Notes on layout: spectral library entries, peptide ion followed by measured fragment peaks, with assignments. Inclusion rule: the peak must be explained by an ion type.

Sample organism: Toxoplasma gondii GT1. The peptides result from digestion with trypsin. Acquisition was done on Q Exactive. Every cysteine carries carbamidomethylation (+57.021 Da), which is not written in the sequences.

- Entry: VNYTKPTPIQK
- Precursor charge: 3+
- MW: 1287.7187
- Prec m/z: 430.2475
idx, m/z (Th), I (%), Annotation
1, 101.071, 9, imm(Q)
2, 129.102, 100, y1-H2O
3, 130.087, 9, y1-NH3
4, 136.076, 21, imm(Y)
5, 147.113, 17, y1
6, 171.113, 13, int. PT-CO
7, 183.149, 7, int. PI-CO
8, 186.124, 6, a2
9, 197.092, 14, b2-NH3
10, 199.107, 4, int. PT
11, 211.144, 6, int. PI
12, 212.139, 9, int. TK-H2O
13, 214.118, 21, b2
14, 230.150, 20, int. TK
15, 237.123, 7, int. YT-CO
16, 243.157, 5, y4++
17, 250.118, 27, int. NY-CO
18, 257.161, 15, y2-H2O
19, 258.145, 23, y2-NH3
20, 265.118, 6, int. YT
21, 275.171, 17, y2
22, 278.113, 16, int. NY
23, 339.203, 12, int. PIQ
24, 342.208, 5, y6++
25, 379.159, 5, int. NYT
26, 388.254, 5, y3
27, 406.255, 12, y7++
28, 409.244, 6, int. PTPI
29, 485.307, 47, y4
30, 538.310, 15, y9++
31, 586.353, 8, y5
32, 586.820, 11, y10-NH3++
33, 595.334, 14, y10++
34, 665.398, 18, y6-H2O
35, 683.409, 82, y6
36, 811.507, 15, y7
37, 912.550, 15, y8
END
Match confidence: 99%

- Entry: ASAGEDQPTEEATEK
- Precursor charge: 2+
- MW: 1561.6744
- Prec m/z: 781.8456
idx, m/z (Th), I (%), Annotation
1, 129.102, 15, y1-H2O
2, 141.066, 6, b2-H2O
3, 147.113, 7, y1
4, 159.076, 8, b2
5, 187.071, 9, int. GE
6, 212.102, 12, b3-H2O
7, 244.094, 7, int. DQ
8, 258.107, 11, int. AGE
9, 302.097, 9, int. GED
10, 302.135, 6, int. EAT
11, 373.134, 8, int. EDQ
12, 377.201, 7, y3
13, 398.162, 6, b5-H2O
14, 448.241, 9, y4
15, 531.198, 7, b6
16, 577.280, 12, y5
17, 658.293, 7, y12-H2O++
18, 659.259, 6, b7
19, 706.329, 8, y6
20, 807.369, 10, y7
21, 886.413, 12, y8-H2O
22, 904.424, 100, y8
23, 1015.447, 20, y9-NH3
24, 1147.497, 30, y10
25, 1333.573, 9, y12
END
Match confidence: 99%

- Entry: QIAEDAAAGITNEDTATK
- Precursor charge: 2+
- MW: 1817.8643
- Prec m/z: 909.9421
idx, m/z (Th), I (%), Annotation
1, 129.066, 13, int. AG
2, 129.102, 19, y1-H2O
3, 147.113, 11, y1
4, 200.103, 8, int. AAG
5, 201.088, 21, int. AE
6, 214.155, 72, a2
7, 224.140, 12, b2-H2O
8, 242.150, 27, b2
9, 248.161, 11, y2
10, 295.177, 12, b3-H2O
11, 296.159, 20, b3-NH3
12, 298.104, 14, int. AED-H2O
13, 313.187, 23, b3
14, 316.113, 38, int. AED
15, 319.198, 9, y3
16, 387.151, 13, int. AEDA
17, 420.246, 22, y4
18, 424.222, 7, b4-H2O
19, 425.205, 12, b4-NH3
20, 535.269, 18, y5
21, 539.245, 25, b5-H2O
22, 540.233, 26, b5-NH3
23, 610.284, 10, b6-H2O
24, 611.268, 32, b6-NH3
25, 664.310, 14, y6
26, 681.323, 11, b7-H2O
27, 682.315, 11, b7-NH3
28, 699.328, 8, b7
29, 752.348, 10, b8-H2O
30, 778.354, 18, y7
31, 827.387, 6, b9
32, 861.398, 11, y8-H2O
33, 879.406, 63, y8
34, 900.936, 32, precursor-H2O++
35, 992.483, 20, y9
36, 1032.474, 9, y10-NH3
37, 1049.514, 100, y10
38, 1103.518, 6, y11-NH3
39, 1120.546, 82, y11
40, 1173.562, 7, y12-H2O
41, 1174.554, 7, y12-NH3
42, 1191.585, 49, y12
43, 1262.625, 32, y13
44, 1377.656, 28, y14
45, 1506.688, 18, y15
46, 1577.733, 36, y16
END
Match confidence: 99%

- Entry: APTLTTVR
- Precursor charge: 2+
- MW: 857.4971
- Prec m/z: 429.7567
idx, m/z (Th), I (%), Annotation
1, 70.066, 100, imm(P)
2, 72.081, 30, imm(V)
3, 74.061, 10, imm(T)
4, 86.097, 72, imm(L/I)
5, 112.087, 3, imm(R-NH3)
6, 141.102, 38, a2
7, 169.097, 27, b2
8, 171.113, 16, int. PT-CO
9, 175.119, 21, y1
10, 181.097, 10, int. PT-H2O
11, 187.144, 23, int. TL-CO
12, 197.128, 4, int. TL-H2O
13, 199.108, 16, int. PT
14, 215.139, 7, int. TL
15, 252.134, 6, b3-H2O
16, 270.145, 12, b3
17, 274.187, 4, y2
18, 336.705, 14, y6-H2O++
19, 375.236, 11, y3
20, 385.232, 7, y7-H2O++
21, 394.237, 49, y7++
22, 476.283, 58, y4
23, 567.315, 3, b6-H2O
24, 589.367, 45, y5
25, 672.403, 5, y6-H2O
26, 690.414, 62, y6
END
Match confidence: 99%

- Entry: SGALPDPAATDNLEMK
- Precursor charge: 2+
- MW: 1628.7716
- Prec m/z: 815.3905
idx, m/z (Th), I (%), Annotation
1, 129.102, 15, y1-H2O
2, 141.102, 10, int. PA-CO
3, 145.061, 16, b2
4, 147.113, 6, y1
5, 169.097, 12, int. PA
6, 183.150, 8, int. LP-CO
7, 185.092, 9, int. PD-CO
8, 211.145, 10, int. LP
9, 213.087, 23, int. PD
10, 216.098, 100, b3
11, 240.134, 14, int. PAA
12, 278.153, 6, y2
13, 284.124, 7, int. DPA
14, 301.188, 18, a4
15, 329.183, 14, b4
16, 456.211, 6, int. PAATD
17, 545.266, 51, y10++
18, 593.780, 20, y11-H2O++
19, 634.325, 13, y5
20, 651.307, 13, y12++
21, 749.352, 9, y6
22, 850.399, 20, y7
23, 921.435, 22, y8
24, 992.473, 13, y9
25, 1089.524, 89, y10
26, 1204.555, 9, y11
27, 1301.606, 72, y12
END
Match confidence: 99%

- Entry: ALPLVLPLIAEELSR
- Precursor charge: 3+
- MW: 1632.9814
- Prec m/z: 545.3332
idx, m/z (Th), I (%), Annotation
1, 157.133, 44, a2
2, 175.119, 14, y1
3, 185.129, 14, b2
4, 262.151, 18, y2
5, 310.212, 45, int. PLV
6, 375.234, 25, y3
7, 423.297, 51, int. LPLV
8, 504.277, 28, y4
9, 520.350, 26, int. PLVLP
10, 633.319, 48, y5
11, 633.433, 44, int. PLVLPL
12, 704.354, 100, y6
13, 817.438, 24, y7
14, 930.528, 10, y8
15, 1027.576, 35, y9
16, 1140.668, 10, y10
END
Match confidence: 99%